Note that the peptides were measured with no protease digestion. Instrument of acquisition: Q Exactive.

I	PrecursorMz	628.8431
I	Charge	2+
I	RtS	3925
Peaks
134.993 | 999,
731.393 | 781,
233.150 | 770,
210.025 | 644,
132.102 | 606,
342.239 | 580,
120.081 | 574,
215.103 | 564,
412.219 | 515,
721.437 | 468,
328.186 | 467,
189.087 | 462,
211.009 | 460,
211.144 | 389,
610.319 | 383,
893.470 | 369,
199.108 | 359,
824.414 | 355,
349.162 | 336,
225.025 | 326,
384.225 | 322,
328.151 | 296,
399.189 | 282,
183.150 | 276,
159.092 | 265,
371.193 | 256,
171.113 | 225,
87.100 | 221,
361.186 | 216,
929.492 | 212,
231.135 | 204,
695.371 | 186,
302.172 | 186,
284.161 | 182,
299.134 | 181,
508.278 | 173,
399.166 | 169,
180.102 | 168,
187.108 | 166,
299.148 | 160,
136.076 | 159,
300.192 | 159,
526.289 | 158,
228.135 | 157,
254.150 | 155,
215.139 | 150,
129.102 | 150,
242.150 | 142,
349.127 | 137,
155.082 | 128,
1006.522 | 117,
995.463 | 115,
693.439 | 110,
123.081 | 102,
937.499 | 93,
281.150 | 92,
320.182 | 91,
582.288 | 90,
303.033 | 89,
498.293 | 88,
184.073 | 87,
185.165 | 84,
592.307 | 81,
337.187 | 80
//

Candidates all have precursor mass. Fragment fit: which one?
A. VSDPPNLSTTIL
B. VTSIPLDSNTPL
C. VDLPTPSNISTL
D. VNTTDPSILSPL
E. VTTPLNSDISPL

Answer: C, VDLPTPSNISTL. Matching b and y ions: 3 for A, 2 for B, 10 for C, 1 for D and 2 for E.

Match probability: 0.99
Annotated peaks:
132.102 → y1
187.108 → a2
215.103 → b2
215.139 → y2-H2O
233.150 → y2
299.134 → int. PSN
300.192 → a3
302.172 → y3-H2O
320.182 → y3
328.186 → b3
412.219 → int. PSNI
498.293 → a5
508.278 → b5-H2O
526.289 → b5
610.319 → int. PTPSNI
731.393 → y7
824.414 → b8
929.492 → y9
937.499 → b9
1006.522 → b10-H2O